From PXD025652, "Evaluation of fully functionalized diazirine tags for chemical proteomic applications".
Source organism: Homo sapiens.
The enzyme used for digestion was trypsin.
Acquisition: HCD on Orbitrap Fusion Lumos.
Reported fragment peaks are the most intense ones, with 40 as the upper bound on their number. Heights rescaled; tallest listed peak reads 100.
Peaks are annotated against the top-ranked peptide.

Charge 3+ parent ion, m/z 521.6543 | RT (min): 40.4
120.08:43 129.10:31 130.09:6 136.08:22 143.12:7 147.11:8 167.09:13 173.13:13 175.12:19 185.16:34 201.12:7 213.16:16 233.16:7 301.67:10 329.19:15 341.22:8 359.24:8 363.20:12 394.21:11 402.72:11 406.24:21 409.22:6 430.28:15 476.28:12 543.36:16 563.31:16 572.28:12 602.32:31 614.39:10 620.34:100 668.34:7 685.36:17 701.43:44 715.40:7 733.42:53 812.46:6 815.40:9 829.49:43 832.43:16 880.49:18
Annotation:
mz,ion
175.12,y1 +R
602.32,y6
301.67,y6++
136.08,immonium Y
Candidate: KLKLSILYPATTGR selected as M+2
Confidence: 45%
Not ruled out: none